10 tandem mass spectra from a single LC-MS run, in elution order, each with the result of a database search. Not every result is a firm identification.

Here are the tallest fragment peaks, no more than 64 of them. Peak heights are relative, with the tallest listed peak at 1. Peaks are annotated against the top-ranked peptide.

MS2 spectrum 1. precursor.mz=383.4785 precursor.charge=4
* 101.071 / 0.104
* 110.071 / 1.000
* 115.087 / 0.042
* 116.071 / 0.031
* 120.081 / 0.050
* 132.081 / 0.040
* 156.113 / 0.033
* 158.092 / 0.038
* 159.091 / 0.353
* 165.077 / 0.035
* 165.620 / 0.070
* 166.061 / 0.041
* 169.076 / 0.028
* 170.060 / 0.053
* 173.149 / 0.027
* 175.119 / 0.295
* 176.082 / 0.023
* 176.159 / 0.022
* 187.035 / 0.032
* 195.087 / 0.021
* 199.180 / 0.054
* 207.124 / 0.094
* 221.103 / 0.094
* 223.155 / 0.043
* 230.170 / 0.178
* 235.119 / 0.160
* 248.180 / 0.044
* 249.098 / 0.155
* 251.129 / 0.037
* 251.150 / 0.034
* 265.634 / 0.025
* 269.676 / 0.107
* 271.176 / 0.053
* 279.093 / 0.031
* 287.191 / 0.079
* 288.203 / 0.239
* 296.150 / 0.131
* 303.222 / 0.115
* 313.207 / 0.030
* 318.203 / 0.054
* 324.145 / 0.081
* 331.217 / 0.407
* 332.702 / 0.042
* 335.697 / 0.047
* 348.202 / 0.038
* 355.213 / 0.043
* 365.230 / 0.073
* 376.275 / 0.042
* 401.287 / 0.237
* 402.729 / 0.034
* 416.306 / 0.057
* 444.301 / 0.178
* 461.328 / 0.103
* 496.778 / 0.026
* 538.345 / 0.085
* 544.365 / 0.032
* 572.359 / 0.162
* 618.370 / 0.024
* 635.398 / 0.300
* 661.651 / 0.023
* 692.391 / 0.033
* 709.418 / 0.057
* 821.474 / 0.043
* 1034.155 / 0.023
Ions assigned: 175.119 (y1 +R); 288.203 (y2 +I); 401.287 (y3 +I); 538.345 (y4 +H); 269.676 (y4^2); 635.398 (y5 +P); 318.203 (y5^2); 821.474 (y6 +W); 331.217 (b1 +(tmt)-T); 444.301 (b2 +L); 572.359 (b3 +Q); 709.418 (b4 +H); 355.213 (b4^2); 496.778 (b6^2 +WP); 158.092 (y1-17); 271.176 (y2-17); 618.370 (y5-17); 402.729 (y6-17^2); 692.391 (b4-17); 303.222 (a1); 416.306 (a2); 544.365 (a3); 207.124 (int. PH-28); 223.155 (int. HI-28); 235.119 (int. PH); 251.150 (int. HI); 296.150 (int. HW-28); 324.145 (int. HW); 348.202 (int. PHI); 101.071 (imm(Q)); 110.071 (imm(H)); 159.091 (imm(W)); 230.170 (whole tag)
Plausible peptides:
1. (tmt)-TLQHWPHIIR selected as M+1 - 99%
Elemental formula: C69[13C]4H113N20[15N]O15
Species: Mus musculus

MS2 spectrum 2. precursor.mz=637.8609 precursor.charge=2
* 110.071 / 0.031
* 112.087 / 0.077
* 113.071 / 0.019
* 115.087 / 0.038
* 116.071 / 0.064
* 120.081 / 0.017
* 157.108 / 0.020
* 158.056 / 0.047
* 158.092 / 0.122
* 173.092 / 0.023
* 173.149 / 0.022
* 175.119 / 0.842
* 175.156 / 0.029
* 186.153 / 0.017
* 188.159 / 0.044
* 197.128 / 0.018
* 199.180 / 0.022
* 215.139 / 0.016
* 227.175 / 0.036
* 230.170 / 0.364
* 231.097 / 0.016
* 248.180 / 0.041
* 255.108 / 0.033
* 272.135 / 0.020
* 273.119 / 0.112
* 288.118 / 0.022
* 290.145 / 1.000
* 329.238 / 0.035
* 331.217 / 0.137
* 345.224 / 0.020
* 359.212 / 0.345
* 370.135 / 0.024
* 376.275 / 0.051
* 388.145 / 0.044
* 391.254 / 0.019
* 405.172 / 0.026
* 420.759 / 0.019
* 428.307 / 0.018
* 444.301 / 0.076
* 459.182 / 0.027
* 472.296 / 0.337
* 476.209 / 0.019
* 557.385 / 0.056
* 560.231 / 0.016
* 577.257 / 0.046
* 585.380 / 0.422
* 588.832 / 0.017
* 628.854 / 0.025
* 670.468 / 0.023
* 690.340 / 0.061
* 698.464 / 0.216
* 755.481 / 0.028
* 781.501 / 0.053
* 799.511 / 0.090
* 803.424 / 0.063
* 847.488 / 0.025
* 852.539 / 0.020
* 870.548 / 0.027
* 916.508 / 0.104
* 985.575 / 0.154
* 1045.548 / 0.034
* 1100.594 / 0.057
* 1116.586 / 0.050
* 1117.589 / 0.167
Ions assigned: 175.119 (y1 +R); 290.145 (y2 +D); 405.172 (y3 +D); 476.209 (y4 +A); 577.257 (y5 +T); 690.340 (y6 +L); 803.424 (y7 +L); 916.508 (y8 +L); 359.212 (b1 +(tmt)-Q(deam)); 472.296 (b2 +L); 585.380 (b3 +L); 698.464 (b4 +L); 799.511 (b5 +T); 870.548 (b6 +A); 985.575 (b7 +D); 1100.594 (b8 +D); 157.108 (y1-18); 158.092 (y1-17); 272.135 (y2-18); 273.119 (y2-17); 388.145 (y3-17); 459.182 (y4-17); 560.231 (y5-17); 781.501 (b5-18); 852.539 (b6-18); 331.217 (a1); 444.301 (a2); 557.385 (a3); 670.468 (a4); 628.854 (prec-18^2); 173.092 (int. TA); 197.128 (int. LT-18); 199.180 (int. LL-28); 215.139 (int. LT); 227.175 (int. LL); 288.118 (int. TAD); 112.087 (imm(R-17)); 230.170 (whole tag)
Plausible peptides:
1. (tmt)-Q(deam)LLLTADDR - 99%
Elemental formula: C52[13C]4H96N13[15N]O19

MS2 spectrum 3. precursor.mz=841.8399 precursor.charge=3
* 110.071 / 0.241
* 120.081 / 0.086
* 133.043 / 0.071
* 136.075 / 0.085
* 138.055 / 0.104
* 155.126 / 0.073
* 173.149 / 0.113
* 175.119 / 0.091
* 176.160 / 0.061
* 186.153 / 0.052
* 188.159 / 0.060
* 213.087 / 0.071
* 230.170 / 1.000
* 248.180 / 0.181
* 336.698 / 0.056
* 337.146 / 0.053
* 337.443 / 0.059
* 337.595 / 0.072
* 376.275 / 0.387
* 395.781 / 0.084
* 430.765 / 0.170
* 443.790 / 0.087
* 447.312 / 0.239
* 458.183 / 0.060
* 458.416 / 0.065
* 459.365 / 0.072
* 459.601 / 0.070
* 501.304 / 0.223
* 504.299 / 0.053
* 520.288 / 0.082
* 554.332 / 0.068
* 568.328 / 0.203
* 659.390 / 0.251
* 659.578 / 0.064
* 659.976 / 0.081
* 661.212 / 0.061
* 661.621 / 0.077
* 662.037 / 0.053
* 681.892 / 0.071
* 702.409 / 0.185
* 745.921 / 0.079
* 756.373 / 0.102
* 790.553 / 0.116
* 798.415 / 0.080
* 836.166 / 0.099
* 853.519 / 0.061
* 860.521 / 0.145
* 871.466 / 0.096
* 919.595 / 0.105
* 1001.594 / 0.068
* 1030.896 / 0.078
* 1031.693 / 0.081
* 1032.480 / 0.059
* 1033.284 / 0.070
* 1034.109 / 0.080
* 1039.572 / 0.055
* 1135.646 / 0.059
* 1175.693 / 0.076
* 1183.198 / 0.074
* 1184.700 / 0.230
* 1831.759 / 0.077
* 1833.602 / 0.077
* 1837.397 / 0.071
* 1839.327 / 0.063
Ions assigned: 376.275 (y1 +K(tmt)); 790.553 (y3 +GK(tmt)); 395.781 (y3^2); 919.595 (y4 +E); 860.521 (b4); 430.765 (b4^2); 504.299 (b5^2 +F); 1135.646 (b6 +Q); 568.328 (b6^2); 681.892 (b8^2 +LN); 745.921 (b9^2 +Q); 120.081 (imm(F)); 230.170 (whole tag)
Plausible peptides:
1. (tmt)-K(tmt)GTDFQLNQLEGK(tmt)K(tmt) selected as M+1 - 99%
Elemental formula: C102[13C]16H196N24[15N]4O31

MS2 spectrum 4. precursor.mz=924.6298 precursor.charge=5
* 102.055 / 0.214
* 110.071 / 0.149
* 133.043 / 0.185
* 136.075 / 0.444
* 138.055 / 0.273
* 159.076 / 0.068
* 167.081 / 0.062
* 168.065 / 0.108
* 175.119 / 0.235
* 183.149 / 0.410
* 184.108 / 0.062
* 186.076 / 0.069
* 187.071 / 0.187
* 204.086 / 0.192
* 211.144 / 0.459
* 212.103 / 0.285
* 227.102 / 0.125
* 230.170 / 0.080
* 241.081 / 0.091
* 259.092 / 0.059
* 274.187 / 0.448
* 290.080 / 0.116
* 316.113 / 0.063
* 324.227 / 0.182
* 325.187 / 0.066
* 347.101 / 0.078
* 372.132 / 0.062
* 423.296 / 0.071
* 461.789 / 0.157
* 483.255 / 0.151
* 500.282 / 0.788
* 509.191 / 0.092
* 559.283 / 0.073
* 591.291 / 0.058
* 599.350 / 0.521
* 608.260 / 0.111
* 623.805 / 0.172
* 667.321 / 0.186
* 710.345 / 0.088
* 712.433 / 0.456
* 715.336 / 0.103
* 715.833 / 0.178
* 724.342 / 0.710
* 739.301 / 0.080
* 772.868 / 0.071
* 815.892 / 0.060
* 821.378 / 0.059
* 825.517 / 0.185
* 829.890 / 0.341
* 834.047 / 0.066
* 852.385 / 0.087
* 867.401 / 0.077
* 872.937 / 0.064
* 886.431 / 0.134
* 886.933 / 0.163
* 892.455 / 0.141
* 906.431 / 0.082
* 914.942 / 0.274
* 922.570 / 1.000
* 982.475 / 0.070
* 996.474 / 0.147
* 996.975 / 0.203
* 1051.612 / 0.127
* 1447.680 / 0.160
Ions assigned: 175.119 (y1 +R); 274.187 (y2 +V); 500.282 (y4 +PE); 599.350 (y5 +V); 712.433 (y6 +I); 825.517 (y7 +L); 922.570 (y8 +P); 461.789 (y8^2); 1051.612 (y9 +E); 559.283 (b8^2); 623.805 (b9^2 +E); 667.321 (b10^2 +S); 1447.680 (b11 +N); 724.342 (b11^2); 772.868 (b12^2 +P); 829.890 (b13^2 +N); 886.431 (b14^2 +L); 914.942 (b15^2 +G); 996.474 (b16^2 +Y); 867.401 (b21^3); 483.255 (y4-17); 715.336 (b11-18^2); 715.833 (b11-17^2); 821.378 (b13-17^2); 906.431 (b15-17^2); 159.076 (int. EG-28); 183.149 (int. PL-28); 184.108 (int. NP-28); 187.071 (int. EG); 211.144 (int. PL); 212.103 (int. NP); 227.102 (int. EP); 241.081 (int. EE-18); 259.092 (int. EE); 290.080 (int. C(cam)E); 316.113 (int. EGE); 324.227 (int. PLI); 325.187 (int. PNL); 347.101 (int. C(cam)EG); 423.296 (int. PLIV); 102.055 (imm(E)); 110.071 (imm(H)); 133.043 (imm(C(cam))); 136.075 (imm(Y)); 230.170 (whole tag); 886.933 (b14^2 iso1); 996.975 (b16^2 iso1)
Plausible peptides:
1. (tmt)-VRAEGQSC(cam)ESNPNLGYPC(cam)N(deam)HVMLSC(cam)C(cam)EGEEPLIVPEVR selected as M+2 - 60%
2. (tmt)-VRAEGQSC(cam)ESNPNLGYPC(cam)NHVMLSC(cam)C(cam)EGEEPLIVPEVR selected as M+3 - 30%
Deamidation and a 13C precursor both add about 1 Da.
Species: Mus musculus

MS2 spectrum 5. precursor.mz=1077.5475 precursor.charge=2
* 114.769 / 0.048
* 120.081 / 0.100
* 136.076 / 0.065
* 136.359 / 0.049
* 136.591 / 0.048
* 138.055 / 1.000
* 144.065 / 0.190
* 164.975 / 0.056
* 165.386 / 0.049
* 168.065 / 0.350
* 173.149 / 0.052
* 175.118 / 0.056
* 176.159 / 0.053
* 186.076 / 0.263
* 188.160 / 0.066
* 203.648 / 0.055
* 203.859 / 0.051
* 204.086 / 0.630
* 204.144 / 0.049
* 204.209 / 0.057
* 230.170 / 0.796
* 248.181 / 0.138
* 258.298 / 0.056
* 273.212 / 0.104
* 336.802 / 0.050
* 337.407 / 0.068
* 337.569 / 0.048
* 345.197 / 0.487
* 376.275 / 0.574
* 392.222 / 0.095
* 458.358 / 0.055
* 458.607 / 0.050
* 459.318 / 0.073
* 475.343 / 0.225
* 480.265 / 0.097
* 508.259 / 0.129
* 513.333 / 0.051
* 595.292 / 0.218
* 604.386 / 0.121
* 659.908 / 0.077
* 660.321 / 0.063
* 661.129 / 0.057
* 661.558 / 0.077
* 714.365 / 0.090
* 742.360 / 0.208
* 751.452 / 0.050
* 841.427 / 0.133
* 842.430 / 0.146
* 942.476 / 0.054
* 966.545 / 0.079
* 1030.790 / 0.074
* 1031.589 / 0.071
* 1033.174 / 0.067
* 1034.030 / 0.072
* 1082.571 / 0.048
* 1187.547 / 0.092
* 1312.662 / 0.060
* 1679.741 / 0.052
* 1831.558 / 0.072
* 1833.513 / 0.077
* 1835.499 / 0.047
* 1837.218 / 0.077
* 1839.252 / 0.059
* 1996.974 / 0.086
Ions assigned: 376.275 (y1 +K(tmt)); 475.343 (y2 +V); 604.386 (y3 +E); 751.452 (y4 +F); 966.545 (y6 +NT); 345.197 (b1 +(tmt)-D); 508.259 (b2 +Y); 595.292 (b3 +S); 742.360 (b4 +F); 841.427 (b5 +V); 942.476 (b6 +T); 480.265 (a2); 714.365 (a4); 120.081 (imm(F)); 136.076 (imm(Y)); 230.170 (whole tag); 842.430 (b5 iso1)
Plausible peptides:
1. (tmt)-DYSFVTEDNTFEVK(tmt) selected as M+2 - 99%
Elemental formula: C92[13C]8H148N18[15N]2O32
Species: Mus musculus

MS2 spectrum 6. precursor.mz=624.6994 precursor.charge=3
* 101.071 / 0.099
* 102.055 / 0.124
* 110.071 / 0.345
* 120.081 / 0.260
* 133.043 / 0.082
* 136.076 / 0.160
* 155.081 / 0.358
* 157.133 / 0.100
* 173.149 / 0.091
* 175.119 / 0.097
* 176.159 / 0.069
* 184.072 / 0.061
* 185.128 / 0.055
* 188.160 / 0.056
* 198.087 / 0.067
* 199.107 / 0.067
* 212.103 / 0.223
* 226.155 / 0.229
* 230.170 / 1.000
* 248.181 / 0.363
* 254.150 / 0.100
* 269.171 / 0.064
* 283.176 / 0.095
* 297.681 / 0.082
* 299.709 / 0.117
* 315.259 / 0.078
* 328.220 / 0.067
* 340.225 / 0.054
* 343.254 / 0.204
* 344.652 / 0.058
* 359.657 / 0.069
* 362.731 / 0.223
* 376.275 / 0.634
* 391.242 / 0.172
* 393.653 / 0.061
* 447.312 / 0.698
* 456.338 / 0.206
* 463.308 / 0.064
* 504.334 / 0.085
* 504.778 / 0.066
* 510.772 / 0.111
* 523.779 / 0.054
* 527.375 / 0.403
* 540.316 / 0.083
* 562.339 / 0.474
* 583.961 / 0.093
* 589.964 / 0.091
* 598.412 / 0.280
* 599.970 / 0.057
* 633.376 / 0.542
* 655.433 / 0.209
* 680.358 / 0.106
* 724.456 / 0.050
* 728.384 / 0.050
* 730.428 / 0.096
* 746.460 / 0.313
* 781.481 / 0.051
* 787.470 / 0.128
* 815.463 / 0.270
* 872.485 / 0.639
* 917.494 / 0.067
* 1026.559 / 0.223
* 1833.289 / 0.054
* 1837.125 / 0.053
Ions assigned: 376.275 (y1 +K(tmt)); 447.312 (y2 +A); 562.339 (y3 +D); 633.376 (y4 +A); 746.460 (y5 +L); 343.254 (b1 +(tmt)-L); 456.338 (b2 +L); 527.375 (b3 +A); 598.412 (b4 +A); 655.433 (b5 +G); 815.463 (b6 +C(cam)); 872.485 (b7 +G); 1026.559 (b9 +PG); 315.259 (a1); 787.470 (a6); 155.081 (int. GP); 157.133 (int. LA-28); 185.128 (int. LA); 212.103 (int. GPG); 254.150 (int. PGV); 133.043 (imm(C(cam))); 230.170 (whole tag)
Plausible peptides:
1. (tmt)-LLAAGC(cam)GPGVLADAK(tmt) selected as M+1 - 99%
Elemental formula: C77[13C]8H145N19[15N]2O23S
Species: Mus musculus

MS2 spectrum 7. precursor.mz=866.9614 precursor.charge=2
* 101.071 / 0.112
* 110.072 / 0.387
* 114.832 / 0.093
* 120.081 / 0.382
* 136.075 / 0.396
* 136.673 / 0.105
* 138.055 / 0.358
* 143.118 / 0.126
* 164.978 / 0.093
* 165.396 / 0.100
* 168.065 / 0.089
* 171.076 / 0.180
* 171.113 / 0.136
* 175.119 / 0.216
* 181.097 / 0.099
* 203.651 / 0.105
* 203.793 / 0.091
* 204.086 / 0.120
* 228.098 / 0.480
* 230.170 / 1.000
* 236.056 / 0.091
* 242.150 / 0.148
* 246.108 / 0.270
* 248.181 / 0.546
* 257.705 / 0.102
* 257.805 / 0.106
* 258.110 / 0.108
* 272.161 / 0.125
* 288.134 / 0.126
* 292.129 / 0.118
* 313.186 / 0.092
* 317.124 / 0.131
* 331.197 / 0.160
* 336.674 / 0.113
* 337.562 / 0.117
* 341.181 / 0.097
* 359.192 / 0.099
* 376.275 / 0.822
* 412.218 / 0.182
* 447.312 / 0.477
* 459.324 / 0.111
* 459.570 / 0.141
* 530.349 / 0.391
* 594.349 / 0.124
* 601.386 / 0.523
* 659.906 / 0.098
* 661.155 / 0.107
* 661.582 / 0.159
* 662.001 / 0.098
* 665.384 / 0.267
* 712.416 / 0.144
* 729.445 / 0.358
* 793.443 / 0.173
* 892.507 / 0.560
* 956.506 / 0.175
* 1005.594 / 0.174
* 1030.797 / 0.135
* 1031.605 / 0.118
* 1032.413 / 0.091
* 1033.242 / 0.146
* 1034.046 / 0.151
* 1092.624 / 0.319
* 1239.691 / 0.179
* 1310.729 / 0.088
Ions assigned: 376.275 (y1 +K(tmt)); 447.312 (y2 +A); 594.349 (y3 +M(ox)); 665.384 (y4 +A); 793.443 (y5 +Q); 956.506 (y6 +Y); 246.108 (b3 +STG); 359.192 (b4 +L); 530.349 (y3-64); 601.386 (y4-64); 729.445 (y5-64); 892.507 (y6-64); 1005.594 (y7-64); 1092.624 (y8-64); 1239.691 (y9-64); 1310.729 (y10-64); 171.076 (b2-18); 228.098 (b3-18); 341.181 (b4-18); 412.218 (b5-18); 331.197 (a4); 242.150 (int. GLA); 272.161 (int. TGL); 101.071 (imm(Q)); 120.081 (imm(F)); 136.075 (imm(Y)); 230.170 (whole tag)
Plausible peptides:
1. STGLAFSLYQAM(ox)AK(tmt) - 99%
Elemental formula: C75[13C]4H126N17[15N]O23S
Species: Mus musculus

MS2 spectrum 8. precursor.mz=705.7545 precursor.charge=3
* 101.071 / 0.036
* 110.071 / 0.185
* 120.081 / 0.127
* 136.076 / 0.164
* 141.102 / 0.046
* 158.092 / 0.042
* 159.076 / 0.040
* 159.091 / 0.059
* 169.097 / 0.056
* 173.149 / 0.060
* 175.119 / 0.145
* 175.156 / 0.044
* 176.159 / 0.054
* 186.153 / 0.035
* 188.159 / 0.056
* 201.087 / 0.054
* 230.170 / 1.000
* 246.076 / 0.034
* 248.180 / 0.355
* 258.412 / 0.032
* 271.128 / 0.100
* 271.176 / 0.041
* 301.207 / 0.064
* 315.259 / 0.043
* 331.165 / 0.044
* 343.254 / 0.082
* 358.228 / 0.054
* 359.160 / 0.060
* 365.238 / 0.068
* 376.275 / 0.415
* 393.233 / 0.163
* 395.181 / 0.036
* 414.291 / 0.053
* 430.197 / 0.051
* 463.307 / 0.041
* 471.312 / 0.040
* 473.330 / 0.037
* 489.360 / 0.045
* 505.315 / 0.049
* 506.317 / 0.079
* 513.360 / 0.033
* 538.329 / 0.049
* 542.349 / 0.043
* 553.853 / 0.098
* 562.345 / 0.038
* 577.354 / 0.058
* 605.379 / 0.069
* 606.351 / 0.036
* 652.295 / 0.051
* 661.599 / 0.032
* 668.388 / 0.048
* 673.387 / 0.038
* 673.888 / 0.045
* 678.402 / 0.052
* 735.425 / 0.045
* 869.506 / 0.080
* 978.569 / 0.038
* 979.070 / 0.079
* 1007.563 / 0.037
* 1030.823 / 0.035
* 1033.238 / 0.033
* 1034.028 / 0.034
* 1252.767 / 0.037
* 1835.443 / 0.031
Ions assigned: 376.275 (y1 +K(tmt)); 489.360 (y2 +L); 553.853 (y5^2 +K(tmt)EM); 393.233 (b1 +(tmt)-Y); 506.317 (b2 +I); 577.354 (b3 +A); 678.402 (b4 +T); 1007.563 (b7 +ITD); 365.238 (a1); 136.076 (imm(Y)); 230.170 (whole tag)
Plausible peptides:
1. (tmt)-YIATITDK(tmt)EMLK(tmt) selected as M+2 - 99%
Elemental formula: C88[13C]12H168N17[15N]3O26S
Species: Mus musculus

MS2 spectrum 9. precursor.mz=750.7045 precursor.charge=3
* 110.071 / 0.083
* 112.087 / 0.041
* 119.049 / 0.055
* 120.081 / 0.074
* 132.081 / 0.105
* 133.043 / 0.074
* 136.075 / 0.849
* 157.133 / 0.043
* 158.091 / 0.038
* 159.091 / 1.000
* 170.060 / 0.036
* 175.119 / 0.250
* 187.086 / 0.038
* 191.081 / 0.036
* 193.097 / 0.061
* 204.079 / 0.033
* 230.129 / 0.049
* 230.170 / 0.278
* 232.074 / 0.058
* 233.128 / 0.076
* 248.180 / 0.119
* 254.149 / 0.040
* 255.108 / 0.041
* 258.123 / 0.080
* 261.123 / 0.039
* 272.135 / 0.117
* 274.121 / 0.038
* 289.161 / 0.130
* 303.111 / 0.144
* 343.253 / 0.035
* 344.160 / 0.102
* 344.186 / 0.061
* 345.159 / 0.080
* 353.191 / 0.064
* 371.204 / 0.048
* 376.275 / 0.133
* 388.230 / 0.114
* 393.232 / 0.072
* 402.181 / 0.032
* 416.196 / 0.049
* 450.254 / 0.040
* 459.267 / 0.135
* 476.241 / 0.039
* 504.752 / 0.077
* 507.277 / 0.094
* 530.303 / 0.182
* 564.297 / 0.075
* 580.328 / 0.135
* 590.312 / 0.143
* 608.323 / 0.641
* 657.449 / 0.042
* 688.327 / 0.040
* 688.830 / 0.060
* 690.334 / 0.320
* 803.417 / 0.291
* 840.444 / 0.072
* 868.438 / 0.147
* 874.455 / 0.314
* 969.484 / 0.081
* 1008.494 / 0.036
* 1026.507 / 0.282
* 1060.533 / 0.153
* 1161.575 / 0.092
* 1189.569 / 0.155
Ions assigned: 175.119 (y1 +R); 289.161 (y2 +N); 388.230 (y3 +V); 459.267 (y4 +A); 530.303 (y5 +A); 690.334 (y6 +C(cam)); 803.417 (y7 +L); 874.455 (y8 +A); 1060.533 (y9 +W); 393.232 (b1 +(tmt)-Y); 450.254 (b2 +G); 507.277 (b3 +G); 608.323 (b4 +T); 868.438 (b6 +PY); 969.484 (b7 +T); 1026.507 (b8 +G); 1189.569 (b9 +Y); 158.091 (y1-17); 272.135 (y2-17); 371.204 (y3-17); 590.312 (b4-18); 1008.494 (b8-18); 580.328 (a4); 840.444 (a6); 1161.575 (a9); 204.079 (int. C(cam)A-28); 230.129 (int. WA-28); 232.074 (int. C(cam)A); 233.128 (int. PY-28); 258.123 (int. WA); 261.123 (int. PY); 274.121 (int. LC(cam)); 303.111 (int. C(cam)AA); 345.159 (int. ALC(cam)); 402.181 (int. C(cam)AAV); 416.196 (int. ALC(cam)A); 112.087 (imm(R-17)); 133.043 (imm(C(cam))); 136.075 (imm(Y)); 159.091 (imm(W)); 230.170 (whole tag)
Plausible peptides:
1. (tmt)-YGGTPYTGYWALC(cam)AAVNR selected as M+1 - 99%
Elemental formula: C100[13C]4H150N25[15N]O28S
Species: Mus musculus

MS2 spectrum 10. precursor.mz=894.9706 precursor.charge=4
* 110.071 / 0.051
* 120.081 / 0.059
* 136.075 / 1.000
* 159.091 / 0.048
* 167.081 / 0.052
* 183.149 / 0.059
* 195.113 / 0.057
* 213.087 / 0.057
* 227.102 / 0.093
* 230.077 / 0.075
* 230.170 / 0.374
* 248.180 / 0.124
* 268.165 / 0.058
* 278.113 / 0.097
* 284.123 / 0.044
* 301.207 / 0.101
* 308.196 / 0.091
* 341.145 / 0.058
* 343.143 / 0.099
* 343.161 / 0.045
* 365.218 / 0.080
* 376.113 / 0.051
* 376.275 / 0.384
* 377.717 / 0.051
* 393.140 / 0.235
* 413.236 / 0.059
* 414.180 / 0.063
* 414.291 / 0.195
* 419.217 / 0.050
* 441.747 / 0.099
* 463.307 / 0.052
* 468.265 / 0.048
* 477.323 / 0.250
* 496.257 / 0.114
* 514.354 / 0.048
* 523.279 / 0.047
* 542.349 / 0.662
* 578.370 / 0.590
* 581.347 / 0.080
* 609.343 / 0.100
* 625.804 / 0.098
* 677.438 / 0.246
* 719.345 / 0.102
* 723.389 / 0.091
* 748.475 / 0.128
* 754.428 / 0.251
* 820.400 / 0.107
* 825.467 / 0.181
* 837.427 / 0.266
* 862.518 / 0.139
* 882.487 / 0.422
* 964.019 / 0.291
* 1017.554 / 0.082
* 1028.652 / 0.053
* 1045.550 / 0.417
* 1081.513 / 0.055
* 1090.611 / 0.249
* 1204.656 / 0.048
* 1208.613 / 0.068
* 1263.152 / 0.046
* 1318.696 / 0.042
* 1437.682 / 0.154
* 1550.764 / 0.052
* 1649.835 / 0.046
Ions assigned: 376.275 (y1 +K(tmt)); 477.323 (y2 +T); 578.370 (y3 +T); 677.438 (y4 +V); 748.475 (y5 +A); 862.518 (y6 +N); 1090.611 (y8 +PM); 1204.656 (y9 +N); 1318.696 (y10 +N); 964.019 (y16^2); 301.207 (b1 +(tmt)-A); 414.291 (b2 +I); 542.349 (b3 +Q); 754.428 (b5 +PD); 825.467 (b6 +A); 882.487 (b7 +G); 1045.550 (b8 +Y); 1208.613 (b9 +Y); 1437.682 (b11 +ND); 1550.764 (b12 +L); 1649.835 (b13 +V); 514.354 (a3); 1017.554 (a8); 195.113 (int. PP); 213.087 (int. PD); 230.077 (int. ND); 268.165 (int. PIG); 278.113 (int. YN); 284.123 (int. PDA); 308.196 (int. PPI); 341.145 (int. QPD); 343.143 (int. NPM); 343.161 (int. NDL); 365.218 (int. PPIG); 393.140 (int. YND); 414.180 (int. PMNA); 496.257 (int. PPIGM); 609.343 (int. PPIGML); 136.075 (imm(Y)); 230.170 (whole tag)
Plausible peptides:
1. (tmt)-AIQPDAGYYNDLVPPIGMLNNPMNAVTTK(tmt) selected as M+1 - 99%
Elemental formula: C154[13C]8H257N37[15N]2O47S2
Species: Mus musculus

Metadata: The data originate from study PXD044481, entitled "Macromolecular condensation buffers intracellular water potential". In terms of species, the sample is from Mus musculus. Recorded for this sample: material: primary lung fibroblasts; tmt channels: control, hypoosmotic, hyperosmotic, low temperature, high temperature (duplicates) mixed in one run. Proteolytic enzyme: trypsin. MS instrument: Q Exactive | fragmentation: HCD.